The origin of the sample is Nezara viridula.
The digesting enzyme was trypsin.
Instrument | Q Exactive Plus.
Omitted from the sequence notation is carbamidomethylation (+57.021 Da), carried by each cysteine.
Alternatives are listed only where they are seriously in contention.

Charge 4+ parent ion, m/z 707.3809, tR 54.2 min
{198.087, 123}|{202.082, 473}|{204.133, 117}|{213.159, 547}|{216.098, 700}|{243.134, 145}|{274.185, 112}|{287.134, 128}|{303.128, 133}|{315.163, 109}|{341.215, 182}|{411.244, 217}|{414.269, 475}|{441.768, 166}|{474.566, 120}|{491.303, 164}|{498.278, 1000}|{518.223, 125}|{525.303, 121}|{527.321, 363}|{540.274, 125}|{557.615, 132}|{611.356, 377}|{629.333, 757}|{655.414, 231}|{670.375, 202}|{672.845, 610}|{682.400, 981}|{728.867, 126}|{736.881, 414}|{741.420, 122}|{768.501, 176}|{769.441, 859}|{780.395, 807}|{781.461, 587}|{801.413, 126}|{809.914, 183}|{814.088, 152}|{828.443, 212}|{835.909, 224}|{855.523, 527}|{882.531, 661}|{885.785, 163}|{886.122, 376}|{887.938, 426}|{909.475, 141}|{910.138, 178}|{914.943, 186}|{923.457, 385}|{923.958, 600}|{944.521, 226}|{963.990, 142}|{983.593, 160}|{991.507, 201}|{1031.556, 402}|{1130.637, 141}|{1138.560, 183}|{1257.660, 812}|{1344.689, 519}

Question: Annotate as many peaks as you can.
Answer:
m/z 274.185: y_2+ +VR
m/z 411.244: y_3+ +H
m/z 498.278: y_4+ +S
m/z 611.356: y_5+ +I
m/z 682.400: y_6+ +A
m/z 781.461: y_7+ +V
m/z 944.521: y_8+ +Y
m/z 1031.556: y_9+ +S
m/z 1257.660: y_11+ +PE
m/z 629.333: y_11++
m/z 1344.689: y_12+ +S
m/z 672.845: y_12++
m/z 736.881: y_13++ +Q
m/z 780.395: y_14++ +S
m/z 887.938: y_16++ +SQ
m/z 923.457: y_17++ +A
m/z 213.159: b_2+ +LV
m/z 527.321: b_5+ +SNI
m/z 769.441: b_7+ +IE
m/z 882.531: b_8+ +I
m/z 835.909: y_15-NH3++
m/z 914.943: y_17-NH3++
m/z 963.990: y_18-H2O++
m/z 198.087: internal SQ-H2O
m/z 202.082: internal SN
m/z 216.098: internal SQ
m/z 243.134: internal IE
m/z 287.134: internal ASQ
m/z 303.128: internal SQS
m/z 923.958: y_17++ isotope

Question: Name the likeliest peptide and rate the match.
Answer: LVSNIIEIVASQSQSPESYVAISHVR (0.99)

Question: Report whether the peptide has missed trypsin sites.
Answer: Zero.